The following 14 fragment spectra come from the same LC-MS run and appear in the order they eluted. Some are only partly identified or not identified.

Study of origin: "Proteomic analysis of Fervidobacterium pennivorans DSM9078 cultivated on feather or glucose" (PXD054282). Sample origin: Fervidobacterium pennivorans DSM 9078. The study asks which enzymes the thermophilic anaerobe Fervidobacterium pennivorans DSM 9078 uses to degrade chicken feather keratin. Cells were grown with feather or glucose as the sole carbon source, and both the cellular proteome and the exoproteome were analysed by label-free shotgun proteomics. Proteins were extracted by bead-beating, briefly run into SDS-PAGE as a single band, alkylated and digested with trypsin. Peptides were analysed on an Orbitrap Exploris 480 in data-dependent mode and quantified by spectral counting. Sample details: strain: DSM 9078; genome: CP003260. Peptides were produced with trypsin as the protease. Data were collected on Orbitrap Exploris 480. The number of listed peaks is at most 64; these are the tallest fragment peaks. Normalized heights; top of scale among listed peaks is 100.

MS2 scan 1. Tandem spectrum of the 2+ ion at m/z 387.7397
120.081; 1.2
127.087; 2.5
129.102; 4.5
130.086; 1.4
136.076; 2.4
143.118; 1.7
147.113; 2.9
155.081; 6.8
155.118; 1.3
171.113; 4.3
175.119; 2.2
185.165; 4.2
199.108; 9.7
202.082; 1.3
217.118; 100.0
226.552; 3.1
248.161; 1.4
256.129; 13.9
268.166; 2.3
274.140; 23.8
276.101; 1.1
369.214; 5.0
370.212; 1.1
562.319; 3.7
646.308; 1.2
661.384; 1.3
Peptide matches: {"LVSNITK": "moderate"}
Neutral mass: 773.465 Da
Peak identities: 147.113 y1 | 248.161 y2 | 562.319 y5 | 661.384 y6 | 129.102 y1-H2O | 130.086 y1-NH3 | 185.165 a2

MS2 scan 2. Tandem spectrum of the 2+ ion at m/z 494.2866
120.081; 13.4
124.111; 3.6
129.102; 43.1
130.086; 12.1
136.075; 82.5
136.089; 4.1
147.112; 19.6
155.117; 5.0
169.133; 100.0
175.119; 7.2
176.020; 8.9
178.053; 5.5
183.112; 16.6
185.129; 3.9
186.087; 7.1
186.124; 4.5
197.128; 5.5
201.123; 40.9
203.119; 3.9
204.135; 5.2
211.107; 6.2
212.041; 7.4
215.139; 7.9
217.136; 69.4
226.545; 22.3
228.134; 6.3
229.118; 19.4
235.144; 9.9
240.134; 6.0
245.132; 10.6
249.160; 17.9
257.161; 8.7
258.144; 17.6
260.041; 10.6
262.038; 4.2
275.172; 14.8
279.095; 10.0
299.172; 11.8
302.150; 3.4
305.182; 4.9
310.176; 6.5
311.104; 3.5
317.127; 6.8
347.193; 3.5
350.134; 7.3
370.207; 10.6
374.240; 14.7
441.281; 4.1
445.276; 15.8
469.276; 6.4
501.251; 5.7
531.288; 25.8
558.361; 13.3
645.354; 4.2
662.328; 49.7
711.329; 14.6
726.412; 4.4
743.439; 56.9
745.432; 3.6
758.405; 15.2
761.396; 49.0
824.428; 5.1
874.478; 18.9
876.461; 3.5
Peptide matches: {"LMGQLAVQK": "very high"}
Mods: none
Precursor error: +0.4 ppm
Neutral mass: 986.559 Da
Peptide ends: one end was not made by the enzyme
Peak identities: 147.112 y1 | 275.172 y2 | 374.240 y3 | 445.276 y4 | 558.361 y5 | 743.439 y7 | 874.478 y8 | 245.132 b2 | 302.150 b3 | 129.102 y1-H2O | 130.086 y1-NH3 | 257.161 y2-H2O | 258.144 y2-NH3 | 726.412 y7-NH3 | 824.428 b8-NH3 | 217.136 a2 | 299.172 internal-GQL | 317.127 internal-MGQ | 370.207 internal-GQLA

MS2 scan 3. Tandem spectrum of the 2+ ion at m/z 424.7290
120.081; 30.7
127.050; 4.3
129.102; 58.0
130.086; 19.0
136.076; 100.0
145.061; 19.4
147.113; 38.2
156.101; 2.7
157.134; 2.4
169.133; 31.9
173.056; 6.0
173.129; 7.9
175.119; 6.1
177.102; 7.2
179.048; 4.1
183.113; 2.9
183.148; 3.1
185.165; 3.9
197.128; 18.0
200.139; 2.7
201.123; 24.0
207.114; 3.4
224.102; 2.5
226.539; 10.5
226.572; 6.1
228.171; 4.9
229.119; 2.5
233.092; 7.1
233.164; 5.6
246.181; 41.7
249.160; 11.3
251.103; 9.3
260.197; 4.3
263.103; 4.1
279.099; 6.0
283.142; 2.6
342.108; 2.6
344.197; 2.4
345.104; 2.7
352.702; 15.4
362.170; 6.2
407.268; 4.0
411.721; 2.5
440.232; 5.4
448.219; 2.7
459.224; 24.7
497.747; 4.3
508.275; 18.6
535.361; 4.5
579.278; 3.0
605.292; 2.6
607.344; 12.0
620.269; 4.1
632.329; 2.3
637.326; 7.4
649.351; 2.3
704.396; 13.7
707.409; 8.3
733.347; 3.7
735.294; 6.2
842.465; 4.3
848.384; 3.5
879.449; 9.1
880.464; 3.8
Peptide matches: {"GSPVFDVK": "very high"}
Mods: none
Precursor error: -0.6 ppm
Neutral mass: 847.443 Da
Peptide ends: one end was not made by the enzyme
Peak identities: 147.113 y1 | 246.181 y2 | 508.275 y4 | 607.344 y5 | 704.396 y6 | 352.702 y6(2+) | 145.061 b2 | 129.102 y1-H2O | 130.086 y1-NH3 | 228.171 y2-H2O | 127.050 b2-H2O | 224.102 b3-H2O | 344.197 internal-PVF | 362.170 internal-VFD | 459.224 internal-PVFD | 120.081 imm(F)

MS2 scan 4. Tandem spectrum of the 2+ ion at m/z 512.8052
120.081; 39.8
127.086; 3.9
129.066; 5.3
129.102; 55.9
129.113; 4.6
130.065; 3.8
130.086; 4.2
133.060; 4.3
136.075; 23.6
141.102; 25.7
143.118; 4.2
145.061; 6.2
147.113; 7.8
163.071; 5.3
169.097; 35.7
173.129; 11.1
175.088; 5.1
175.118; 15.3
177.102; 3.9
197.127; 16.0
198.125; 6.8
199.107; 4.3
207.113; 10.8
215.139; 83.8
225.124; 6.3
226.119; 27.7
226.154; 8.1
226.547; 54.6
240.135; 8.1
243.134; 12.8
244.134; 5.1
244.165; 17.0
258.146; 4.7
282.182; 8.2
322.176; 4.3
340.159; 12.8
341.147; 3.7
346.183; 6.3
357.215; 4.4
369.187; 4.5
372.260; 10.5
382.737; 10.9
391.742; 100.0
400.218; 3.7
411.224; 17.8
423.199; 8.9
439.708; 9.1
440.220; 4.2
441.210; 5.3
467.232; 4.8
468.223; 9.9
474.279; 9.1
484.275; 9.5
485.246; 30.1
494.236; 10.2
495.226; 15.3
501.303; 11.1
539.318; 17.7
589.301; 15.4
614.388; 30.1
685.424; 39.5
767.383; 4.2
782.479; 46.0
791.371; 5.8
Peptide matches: {"ELPALEKPK": "very high"}
Mods: none
Precursor error: -0.6 ppm
Neutral mass: 1023.596 Da
Peptide ends: one end was not made by the enzyme
Peak identities: 147.113 y1 | 244.165 y2 | 372.260 y3 | 501.303 y4 | 614.388 y5 | 685.424 y6 | 782.479 y7 | 391.742 y7(2+) | 243.134 b2 | 411.224 b4 | 129.102 y1-H2O | 130.086 y1-NH3 | 226.154 y2-H2O | 484.275 y4-NH3 | 382.737 y7-H2O(2+) | 225.124 b2-H2O | 322.176 b3-H2O | 215.139 a2 | 141.102 internal-PA-CO | 169.097 internal-PA | 240.135 internal-EK-H2O | 258.146 internal-EK | 282.182 internal-LPA | 539.318 internal-PALEK

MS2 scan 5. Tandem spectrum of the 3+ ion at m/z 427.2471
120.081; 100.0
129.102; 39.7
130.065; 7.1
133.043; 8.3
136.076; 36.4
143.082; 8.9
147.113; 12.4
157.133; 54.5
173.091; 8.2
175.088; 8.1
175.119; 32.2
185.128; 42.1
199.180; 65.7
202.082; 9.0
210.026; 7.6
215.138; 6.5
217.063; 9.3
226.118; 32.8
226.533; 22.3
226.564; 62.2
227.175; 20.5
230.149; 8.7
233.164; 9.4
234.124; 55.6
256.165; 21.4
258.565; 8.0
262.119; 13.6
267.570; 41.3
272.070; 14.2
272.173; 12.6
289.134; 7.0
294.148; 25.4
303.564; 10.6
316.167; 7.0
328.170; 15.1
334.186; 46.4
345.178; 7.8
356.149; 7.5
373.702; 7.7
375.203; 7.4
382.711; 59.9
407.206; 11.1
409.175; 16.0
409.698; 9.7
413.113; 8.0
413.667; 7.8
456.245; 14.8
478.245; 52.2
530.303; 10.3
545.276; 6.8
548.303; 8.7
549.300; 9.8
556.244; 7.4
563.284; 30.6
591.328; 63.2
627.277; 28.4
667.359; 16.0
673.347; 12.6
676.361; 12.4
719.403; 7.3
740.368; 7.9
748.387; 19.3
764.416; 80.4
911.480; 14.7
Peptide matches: {"LAALFPHNQLR": "very high"}
Mods: none
Precursor error: -0.2 ppm
Neutral mass: 1278.719 Da
Peptide ends: one end was not made by the enzyme
Peak identities: 175.119 y1 | 530.303 y4 | 667.359 y5 | 334.186 y5(2+) | 764.416 y6 | 382.711 y6(2+) | 911.480 y7 | 456.245 y7(2+) | 548.303 y9(2+) | 185.128 b2 | 256.165 b3 | 157.133 a2 | 120.081 imm(F)

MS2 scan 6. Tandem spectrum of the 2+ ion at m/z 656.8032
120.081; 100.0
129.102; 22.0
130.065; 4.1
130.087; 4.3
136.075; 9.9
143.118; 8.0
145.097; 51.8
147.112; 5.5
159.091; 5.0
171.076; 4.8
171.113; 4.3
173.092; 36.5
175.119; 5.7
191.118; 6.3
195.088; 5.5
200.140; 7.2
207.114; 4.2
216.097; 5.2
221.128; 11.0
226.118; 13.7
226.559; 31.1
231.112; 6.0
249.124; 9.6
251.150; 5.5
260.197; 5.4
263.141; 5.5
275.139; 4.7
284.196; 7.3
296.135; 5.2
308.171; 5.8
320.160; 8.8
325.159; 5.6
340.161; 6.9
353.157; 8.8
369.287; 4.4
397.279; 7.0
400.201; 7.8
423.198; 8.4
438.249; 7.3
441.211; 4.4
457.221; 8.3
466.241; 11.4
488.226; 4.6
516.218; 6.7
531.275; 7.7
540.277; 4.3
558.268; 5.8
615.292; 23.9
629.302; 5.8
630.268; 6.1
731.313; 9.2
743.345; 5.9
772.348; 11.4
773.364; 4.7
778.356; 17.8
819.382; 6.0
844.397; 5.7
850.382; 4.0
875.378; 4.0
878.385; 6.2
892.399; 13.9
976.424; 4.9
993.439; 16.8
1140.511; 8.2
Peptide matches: {"TAFTNYGTGHIM": "very high"}
Mods: none
Precursor error: +0.1 ppm
Neutral mass: 1311.592 Da
Peptide ends: one end was not made by the enzyme
Peak identities: 263.141 y2 | 400.201 y3 | 457.221 y4 | 558.268 y5 | 615.292 y6 | 778.356 y7 | 892.399 y8 | 993.439 y9 | 1140.511 y10 | 173.092 b2 | 320.160 b3 | 875.378 y8-NH3 | 976.424 y9-NH3 | 488.226 y9-H2O(2+) | 145.097 a2 | 195.088 internal-GH | 216.097 internal-TN | 221.128 internal-FT-CO | 231.112 internal-FT-H2O | 249.124 internal-FT | 251.150 internal-HI | 296.135 internal-TGH | 308.171 internal-GHI | 353.157 internal-GTGH | 120.081 imm(F) | 136.075 imm(Y)

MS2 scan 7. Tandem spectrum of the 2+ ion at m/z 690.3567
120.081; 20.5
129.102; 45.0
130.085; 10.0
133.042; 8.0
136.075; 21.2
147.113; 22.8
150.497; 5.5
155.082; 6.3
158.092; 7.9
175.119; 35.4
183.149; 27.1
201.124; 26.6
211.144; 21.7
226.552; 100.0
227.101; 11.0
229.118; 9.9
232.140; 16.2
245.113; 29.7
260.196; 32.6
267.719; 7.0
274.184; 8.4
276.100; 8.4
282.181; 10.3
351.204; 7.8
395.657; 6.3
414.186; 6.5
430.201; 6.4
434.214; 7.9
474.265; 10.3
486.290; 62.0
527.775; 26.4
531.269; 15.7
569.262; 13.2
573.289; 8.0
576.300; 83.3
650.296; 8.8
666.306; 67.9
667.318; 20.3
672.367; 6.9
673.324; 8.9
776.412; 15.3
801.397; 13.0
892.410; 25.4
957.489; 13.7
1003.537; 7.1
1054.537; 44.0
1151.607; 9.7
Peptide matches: {"DLPPGVAEDPELK": "very high"}
Mods: none
Precursor error: +0.6 ppm
Neutral mass: 1378.699 Da
Peptide ends: one end was not made by the enzyme
Peak identities: 147.113 y1 | 260.196 y2 | 486.290 y4 | 801.397 y7 | 957.489 y9 | 1054.537 y10 | 527.775 y10(2+) | 576.300 y11(2+) | 229.118 b2 | 129.102 y1-H2O | 130.085 y1-NH3 | 201.124 a2 | 351.204 internal-PPGV

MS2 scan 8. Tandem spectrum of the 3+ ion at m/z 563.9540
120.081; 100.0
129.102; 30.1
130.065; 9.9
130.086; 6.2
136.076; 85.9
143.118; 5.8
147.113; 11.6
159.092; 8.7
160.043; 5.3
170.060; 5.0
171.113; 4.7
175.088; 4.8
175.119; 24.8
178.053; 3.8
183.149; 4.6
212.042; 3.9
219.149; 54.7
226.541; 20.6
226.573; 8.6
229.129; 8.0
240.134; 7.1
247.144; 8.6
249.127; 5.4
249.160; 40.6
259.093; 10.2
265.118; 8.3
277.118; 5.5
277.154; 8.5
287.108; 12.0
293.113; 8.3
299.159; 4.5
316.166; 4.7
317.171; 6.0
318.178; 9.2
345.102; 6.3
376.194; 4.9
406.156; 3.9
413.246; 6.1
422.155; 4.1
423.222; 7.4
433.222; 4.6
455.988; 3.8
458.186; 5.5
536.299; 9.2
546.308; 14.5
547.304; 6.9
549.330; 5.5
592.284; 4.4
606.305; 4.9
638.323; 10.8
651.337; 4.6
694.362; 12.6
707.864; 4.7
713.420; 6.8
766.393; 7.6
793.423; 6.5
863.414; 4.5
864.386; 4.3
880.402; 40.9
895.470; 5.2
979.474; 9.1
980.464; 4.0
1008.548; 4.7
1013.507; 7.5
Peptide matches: {"LYEEFLEKPNSHIA": "very low"}
Neutral mass: 1688.840 Da
Peak identities: 638.323 y6 | 895.470 y8 | 1008.548 y9 | 277.154 b2 | 249.160 a2 | 422.155 internal-YEE | 120.081 imm(F) | 136.076 imm(Y)

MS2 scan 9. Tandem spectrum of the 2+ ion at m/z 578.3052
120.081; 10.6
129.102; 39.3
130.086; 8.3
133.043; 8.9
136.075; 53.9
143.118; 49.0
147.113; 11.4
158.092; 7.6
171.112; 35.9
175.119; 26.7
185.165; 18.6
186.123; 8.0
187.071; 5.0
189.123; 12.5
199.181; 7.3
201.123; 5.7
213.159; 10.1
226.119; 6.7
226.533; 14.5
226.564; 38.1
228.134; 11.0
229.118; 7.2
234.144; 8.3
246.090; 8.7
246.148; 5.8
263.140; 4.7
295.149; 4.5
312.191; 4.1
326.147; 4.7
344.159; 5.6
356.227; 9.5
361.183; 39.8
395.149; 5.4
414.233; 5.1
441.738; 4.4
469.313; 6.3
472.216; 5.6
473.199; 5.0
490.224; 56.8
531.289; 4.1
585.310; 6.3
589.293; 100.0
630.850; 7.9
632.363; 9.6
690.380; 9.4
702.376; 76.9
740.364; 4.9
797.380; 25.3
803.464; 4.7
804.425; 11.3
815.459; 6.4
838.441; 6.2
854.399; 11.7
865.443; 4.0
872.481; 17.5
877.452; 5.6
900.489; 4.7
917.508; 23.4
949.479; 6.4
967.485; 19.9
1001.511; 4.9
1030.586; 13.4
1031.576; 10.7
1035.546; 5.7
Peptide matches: {"LGKDYYGIGLG": "high"}
Mods: none
Precursor error: -1.1 ppm
Neutral mass: 1154.596 Da
Peptide ends: one end was not made by the enzyme
Peak identities: 189.123 y2 | 171.112 b2 | 414.233 b4 | 740.364 b6 | 797.380 b7 | 967.485 b9 | 228.134 y3-H2O | 949.479 b9-H2O | 143.118 a2 | 136.075 imm(Y)

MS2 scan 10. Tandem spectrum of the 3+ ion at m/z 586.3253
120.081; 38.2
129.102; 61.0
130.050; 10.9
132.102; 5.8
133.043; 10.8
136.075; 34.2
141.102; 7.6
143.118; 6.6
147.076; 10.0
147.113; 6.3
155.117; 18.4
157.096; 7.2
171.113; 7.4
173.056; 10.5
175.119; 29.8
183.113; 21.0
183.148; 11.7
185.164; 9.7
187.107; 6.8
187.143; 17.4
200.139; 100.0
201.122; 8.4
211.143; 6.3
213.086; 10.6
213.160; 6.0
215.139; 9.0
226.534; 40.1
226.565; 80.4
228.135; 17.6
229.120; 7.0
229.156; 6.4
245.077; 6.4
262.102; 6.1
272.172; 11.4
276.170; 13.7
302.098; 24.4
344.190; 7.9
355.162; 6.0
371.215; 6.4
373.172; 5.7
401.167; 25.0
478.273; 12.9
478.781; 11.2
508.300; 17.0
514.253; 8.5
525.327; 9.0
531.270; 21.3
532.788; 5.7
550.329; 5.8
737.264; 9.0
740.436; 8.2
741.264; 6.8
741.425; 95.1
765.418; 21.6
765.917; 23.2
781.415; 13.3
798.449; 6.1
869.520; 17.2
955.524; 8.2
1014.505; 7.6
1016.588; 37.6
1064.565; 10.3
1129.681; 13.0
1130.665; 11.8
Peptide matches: {"NIGDEVIFKPGGIIQ(deam)R": "high"}
Mods: deamidation on Q15
Precursor error: +1.2 ppm
Neutral mass: 1755.954 Da
Peak identities: 175.119 y1 | 741.425 y7 | 371.215 y7(2+) | 869.520 y8 | 1016.588 y9 | 1129.681 y10 | 765.418 y14(2+) | 228.135 b2 | 200.139 a2 | 302.098 internal-GDE | 401.167 internal-GDEV | 120.081 imm(F) | 765.917 y14(2+) isotope

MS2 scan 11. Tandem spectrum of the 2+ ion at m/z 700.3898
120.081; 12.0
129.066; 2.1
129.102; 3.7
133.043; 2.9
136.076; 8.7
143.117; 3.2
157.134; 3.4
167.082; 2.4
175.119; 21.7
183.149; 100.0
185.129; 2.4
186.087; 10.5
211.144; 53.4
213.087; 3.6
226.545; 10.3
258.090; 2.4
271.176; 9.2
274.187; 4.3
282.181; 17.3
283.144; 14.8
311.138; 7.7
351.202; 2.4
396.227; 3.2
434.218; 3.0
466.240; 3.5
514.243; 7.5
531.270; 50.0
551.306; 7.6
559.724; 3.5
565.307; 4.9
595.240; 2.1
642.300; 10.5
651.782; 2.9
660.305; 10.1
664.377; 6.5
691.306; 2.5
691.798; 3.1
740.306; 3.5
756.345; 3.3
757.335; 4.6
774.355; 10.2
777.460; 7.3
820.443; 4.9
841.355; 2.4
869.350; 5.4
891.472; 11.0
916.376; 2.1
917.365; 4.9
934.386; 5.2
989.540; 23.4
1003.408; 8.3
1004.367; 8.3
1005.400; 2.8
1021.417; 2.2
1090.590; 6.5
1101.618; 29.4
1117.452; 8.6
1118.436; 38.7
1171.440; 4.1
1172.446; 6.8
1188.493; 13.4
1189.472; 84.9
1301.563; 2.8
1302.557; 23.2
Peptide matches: {"GAGLPLAC(cam)STAILR": "moderate"}
Neutral mass: 1398.765 Da
Peak identities: 175.119 y1 | 820.443 y7 | 891.472 y8 | 1101.618 y10 | 551.306 y10(2+) | 129.066 b2 | 186.087 b3 | 396.227 b5 | 271.176 y2-NH3 | 133.043 imm(C(cam))

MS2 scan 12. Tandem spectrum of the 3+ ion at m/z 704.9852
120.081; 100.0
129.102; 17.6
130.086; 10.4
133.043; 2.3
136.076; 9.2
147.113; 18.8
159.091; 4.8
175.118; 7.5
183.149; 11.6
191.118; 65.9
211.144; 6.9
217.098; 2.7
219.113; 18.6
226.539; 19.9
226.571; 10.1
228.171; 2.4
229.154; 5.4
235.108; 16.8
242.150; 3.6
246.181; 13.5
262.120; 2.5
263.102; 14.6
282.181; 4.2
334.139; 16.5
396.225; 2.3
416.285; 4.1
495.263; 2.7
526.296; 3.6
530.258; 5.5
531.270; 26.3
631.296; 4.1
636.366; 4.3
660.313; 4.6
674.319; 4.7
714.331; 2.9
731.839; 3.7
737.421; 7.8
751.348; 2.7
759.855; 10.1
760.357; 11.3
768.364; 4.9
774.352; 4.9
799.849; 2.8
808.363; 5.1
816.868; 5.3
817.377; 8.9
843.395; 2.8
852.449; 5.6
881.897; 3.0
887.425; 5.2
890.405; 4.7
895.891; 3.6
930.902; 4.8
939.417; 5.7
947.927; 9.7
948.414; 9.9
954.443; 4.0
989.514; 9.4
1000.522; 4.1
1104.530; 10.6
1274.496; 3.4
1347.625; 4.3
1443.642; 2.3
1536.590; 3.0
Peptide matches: {"AFDFNGNGWDHDTGYGLVK": "very high"}
Mods: none
Precursor error: +0.0 ppm
Neutral mass: 2111.934 Da
Peptide ends: one end was not made by the enzyme
Peak identities: 147.113 y1 | 246.181 y2 | 416.285 y4 | 636.366 y6 | 737.421 y7 | 852.449 y8 | 989.514 y9 | 495.263 y9(2+) | 1104.530 y10 | 1347.625 y12 | 674.319 y12(2+) | 759.855 y14(2+) | 816.868 y15(2+) | 890.405 y16(2+) | 947.927 y17(2+) | 219.113 b2 | 334.139 b3 | 129.102 y1-H2O | 130.086 y1-NH3 | 228.171 y2-H2O | 229.154 y2-NH3 | 1443.642 y13-H2O | 751.348 y14-NH3(2+) | 808.363 y15-NH3(2+) | 881.897 y16-NH3(2+) | 939.417 y17-NH3(2+) | 191.118 a2 | 235.108 internal-FD-CO | 262.120 internal-FN | 263.102 internal-FD | 120.081 imm(F) | 136.076 imm(Y) | 159.091 imm(W) | 760.357 y14(2+) isotope | 817.377 y15(2+) isotope

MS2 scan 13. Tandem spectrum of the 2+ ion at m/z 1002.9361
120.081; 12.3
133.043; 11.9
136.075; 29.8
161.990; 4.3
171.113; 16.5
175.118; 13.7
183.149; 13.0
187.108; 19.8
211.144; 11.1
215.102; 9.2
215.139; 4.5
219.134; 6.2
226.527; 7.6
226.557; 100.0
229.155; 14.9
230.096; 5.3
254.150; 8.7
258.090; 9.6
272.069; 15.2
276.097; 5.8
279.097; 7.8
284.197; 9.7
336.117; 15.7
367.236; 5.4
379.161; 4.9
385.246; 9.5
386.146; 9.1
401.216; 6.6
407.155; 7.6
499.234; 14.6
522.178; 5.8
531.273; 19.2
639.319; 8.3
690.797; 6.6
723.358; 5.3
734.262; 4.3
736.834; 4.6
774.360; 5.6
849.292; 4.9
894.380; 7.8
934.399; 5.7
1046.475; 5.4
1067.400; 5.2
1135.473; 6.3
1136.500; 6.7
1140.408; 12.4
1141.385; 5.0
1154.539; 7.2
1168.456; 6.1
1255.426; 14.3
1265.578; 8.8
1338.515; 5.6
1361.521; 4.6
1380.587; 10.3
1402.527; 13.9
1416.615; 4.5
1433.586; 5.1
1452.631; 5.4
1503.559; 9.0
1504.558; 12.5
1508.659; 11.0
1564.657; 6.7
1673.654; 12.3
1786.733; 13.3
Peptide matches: {"IGLTFDTC(cam)HGYDAGYDVT": "high"}
Mods: carbamidomethylation on C8
Precursor error: +0.3 ppm
Neutral mass: 2003.858 Da
Peptide ends: one end was not made by the enzyme
Peak identities: 219.134 y2 | 171.113 b2 | 284.197 b3 | 385.246 b4 | 1380.587 b12 | 690.797 b12(2+) | 1508.659 b14 | 1786.733 b16 | 367.236 b4-H2O | 934.399 b17-H2O(2+) | 336.117 internal-GYD | 407.155 internal-GYDA | 120.081 imm(F) | 133.043 imm(C(cam)) | 136.075 imm(Y)

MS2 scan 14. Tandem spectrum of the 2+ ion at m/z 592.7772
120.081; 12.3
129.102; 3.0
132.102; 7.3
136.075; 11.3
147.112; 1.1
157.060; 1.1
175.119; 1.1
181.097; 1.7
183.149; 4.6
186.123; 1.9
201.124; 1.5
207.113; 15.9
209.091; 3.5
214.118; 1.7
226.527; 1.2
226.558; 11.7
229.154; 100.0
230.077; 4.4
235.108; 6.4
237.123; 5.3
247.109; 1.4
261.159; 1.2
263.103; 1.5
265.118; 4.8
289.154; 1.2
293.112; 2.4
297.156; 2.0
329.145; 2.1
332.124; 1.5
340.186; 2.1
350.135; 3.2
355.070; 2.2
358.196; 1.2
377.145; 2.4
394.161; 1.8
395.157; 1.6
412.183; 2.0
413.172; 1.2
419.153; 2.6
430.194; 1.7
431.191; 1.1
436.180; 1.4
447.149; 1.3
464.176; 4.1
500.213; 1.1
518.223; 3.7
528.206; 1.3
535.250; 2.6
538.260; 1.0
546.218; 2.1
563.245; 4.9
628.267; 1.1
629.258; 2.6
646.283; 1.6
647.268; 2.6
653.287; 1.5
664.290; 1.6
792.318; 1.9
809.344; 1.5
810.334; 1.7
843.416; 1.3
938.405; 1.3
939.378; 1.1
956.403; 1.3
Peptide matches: {"SFDNVTYEPI": "very high"}
Mods: none
Precursor error: +0.1 ppm
Neutral mass: 1183.540 Da
Peptide ends: one end was not made by the enzyme
Peak identities: 132.102 y1 | 229.154 y2 | 358.196 y3 | 235.108 b2 | 350.135 b3 | 464.176 b4 | 563.245 b5 | 664.290 b6 | 956.403 b8 | 340.186 y3-H2O | 332.124 b3-H2O | 447.149 b4-NH3 | 546.218 b5-NH3 | 646.283 b6-H2O | 647.268 b6-NH3 | 809.344 b7-H2O | 810.334 b7-NH3 | 939.378 b8-NH3 | 207.113 a2 | 436.180 a4 | 535.250 a5 | 186.123 internal-NV-CO | 201.124 internal-VT | 214.118 internal-NV | 230.077 internal-DN | 237.123 internal-TY-CO | 247.109 internal-TY-H2O | 263.103 internal-FD | 265.118 internal-TY | 293.112 internal-YE | 329.145 internal-DNV | 377.145 internal-FDN | 394.161 internal-TYE | 430.194 internal-DNVT | 120.081 imm(F) | 136.075 imm(Y)